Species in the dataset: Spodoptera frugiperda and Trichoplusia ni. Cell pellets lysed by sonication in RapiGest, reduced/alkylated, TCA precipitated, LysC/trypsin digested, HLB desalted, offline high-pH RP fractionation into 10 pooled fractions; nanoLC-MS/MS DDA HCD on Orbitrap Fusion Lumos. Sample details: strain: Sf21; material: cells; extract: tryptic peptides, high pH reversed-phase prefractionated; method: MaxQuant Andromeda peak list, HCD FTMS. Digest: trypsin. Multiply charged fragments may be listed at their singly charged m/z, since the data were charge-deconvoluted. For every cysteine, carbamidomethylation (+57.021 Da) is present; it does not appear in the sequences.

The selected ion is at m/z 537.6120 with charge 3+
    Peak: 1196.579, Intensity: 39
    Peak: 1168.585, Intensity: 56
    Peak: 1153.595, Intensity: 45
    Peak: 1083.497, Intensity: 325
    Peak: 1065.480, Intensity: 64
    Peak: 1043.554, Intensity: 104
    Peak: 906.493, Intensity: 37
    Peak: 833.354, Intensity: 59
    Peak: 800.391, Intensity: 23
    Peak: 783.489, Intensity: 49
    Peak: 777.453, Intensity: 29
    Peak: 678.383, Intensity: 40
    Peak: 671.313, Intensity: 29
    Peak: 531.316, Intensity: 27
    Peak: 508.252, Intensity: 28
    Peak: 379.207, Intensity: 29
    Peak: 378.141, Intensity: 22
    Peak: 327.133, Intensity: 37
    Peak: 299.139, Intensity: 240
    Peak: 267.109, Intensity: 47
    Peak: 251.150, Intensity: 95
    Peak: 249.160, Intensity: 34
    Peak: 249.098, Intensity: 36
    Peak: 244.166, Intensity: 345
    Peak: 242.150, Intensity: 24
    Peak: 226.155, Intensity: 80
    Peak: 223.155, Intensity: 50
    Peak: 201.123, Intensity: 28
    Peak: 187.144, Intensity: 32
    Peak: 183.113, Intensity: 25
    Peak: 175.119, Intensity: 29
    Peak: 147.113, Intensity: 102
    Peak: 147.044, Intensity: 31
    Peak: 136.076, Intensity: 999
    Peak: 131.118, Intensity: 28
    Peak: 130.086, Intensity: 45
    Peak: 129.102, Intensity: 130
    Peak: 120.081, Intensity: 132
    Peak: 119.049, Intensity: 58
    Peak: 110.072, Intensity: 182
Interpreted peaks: y1 at 147.113, y2 at 244.166, y5 at 531.316, y6 at 678.383, y7 at 777.453, y8 at 906.493, y9 at 1043.554, b2 at 327.133, y1-H2O at 129.102, y1-NH3 at 130.086, y2-H2O at 226.155, y10-H2O at 1153.595, a2 at 299.139, int SL-H2O at 183.113, int SL at 201.123, int LQ at 242.150, int HE-H2O at 249.098, int HE at 267.109, int LQH at 379.207, int LQHE at 508.252, Imm-H at 110.072, Imm-F at 120.081, Imm-Y at 136.076
Rank 1: YYLQHEVFSSLPK
Certainty: 99%
Formula: C77H111N17O21; Theoretical neutral mass: 1609.8140 Da; Mass error: +0.1 ppm; Matched intensity: 73%; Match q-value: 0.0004; Residues whose order the peaks leave open: L3-Q4, S9-L11